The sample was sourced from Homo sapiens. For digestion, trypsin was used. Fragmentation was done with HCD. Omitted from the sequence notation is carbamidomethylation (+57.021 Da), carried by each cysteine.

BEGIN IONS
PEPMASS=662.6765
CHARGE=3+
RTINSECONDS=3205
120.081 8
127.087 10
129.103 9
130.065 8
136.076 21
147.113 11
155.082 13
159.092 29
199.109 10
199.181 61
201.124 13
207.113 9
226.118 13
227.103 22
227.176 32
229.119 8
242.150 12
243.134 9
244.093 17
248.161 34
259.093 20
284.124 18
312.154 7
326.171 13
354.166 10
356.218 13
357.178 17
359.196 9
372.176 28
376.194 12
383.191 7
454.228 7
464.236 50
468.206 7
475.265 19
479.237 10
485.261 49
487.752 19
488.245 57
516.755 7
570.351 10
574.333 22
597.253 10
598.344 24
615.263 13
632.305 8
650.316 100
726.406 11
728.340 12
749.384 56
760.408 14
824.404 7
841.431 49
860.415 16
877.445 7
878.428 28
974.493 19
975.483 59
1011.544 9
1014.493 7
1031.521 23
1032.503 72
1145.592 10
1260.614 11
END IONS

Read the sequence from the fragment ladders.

The precursor at m/z 662.6765 with charge 3+ has a neutral mass of 1985.008 Da.

Beginning at water plus a proton (19.018), read the y ions from the C-terminus:
y1 147.113: +128.095 = K
y2 248.161: +101.048 = T
y4 464.236: +216.075 = maybe D + T, or E + S; order not shown
y5 650.316: +186.080 = W
y6 749.384: +99.068 = V
y7 878.428: +129.044 = maybe E
y8 975.483: +97.055 = P
y9 1032.503: +57.020 = G
y10 1145.592: +113.089 = L/I
y11 1260.614: +115.022 = D
The last y ion falls 725.40 short of MH+, which corresponds to an unread stretch

b series | from N-terminus | start H+ (1.007):
b2 227.176: +226.169 = maybe L/I + L/I
b3 356.218: +129.042 = E
b4 485.261: +129.043 = E
b5 598.344: +113.083 = L/I
b6 726.406: +128.062 = Q
b7 841.431: +115.025 = D
b9 1011.544: +170.113 = maybe A + V, or G + L/I; order not shown

These singly charged ions give only part of the sequence: <226.169>EELQDLGP<129.044>VW<216.075>TK. Read L as L or I.

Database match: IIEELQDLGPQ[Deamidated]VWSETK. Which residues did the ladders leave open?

II accounts for the 226.169 gap (calc. 226.168).
Q[Deamidated] accounts for the 129.044 gap (calc. 129.043).
SE accounts for the 216.075 gap (calc. 216.075).
Peptide mass: 1984.999 Da (calculated).

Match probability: 99%
Peak assignments:
- 650.316: y5+
- 1032.503: y9+
- 199.181: a2+
- 975.483: y8+
- 488.245: y8++
- 749.384: y6+
- 464.236: y4+
- 841.431: b7+
- 485.261: b4+
- 248.161: y2+
- 227.176: b2+
- 159.092: imm(W)
- 372.176: int IEE
- 878.428: y7+
- 598.344: b5+
- 227.103: int PQ[Deamidated]
- 259.093: int EE
- 284.124: int GPQ[Deamidated]
- 244.093: int QD
- 357.178: int LQD
- 860.415: y7-H2O+
- 356.218: b3+
- 155.082: int GP
- 326.171: int PQ[Deamidated]V
- 201.124: int DL-CO
- 242.150: int LQ
- 1260.614: y11+
- 147.113: y1+
- 726.406: b6+
- 570.351: a5+
- 199.109: int PQ[Deamidated]-CO
- 354.166: int IEE-H2O
- 479.237: y8-H2O++
- 127.087: int GP-CO
- 1145.592: y10+
- 243.134: int IE
- 129.103: y1-H2O+
- 359.196: y3-H2O+
- 1011.544: b9+
- 229.119: int DL
- 632.305: y5-H2O+
- 824.404: b7-NH3+
- 383.191: int DLGP
- 516.755: y9++
- 1014.493: y9-H2O+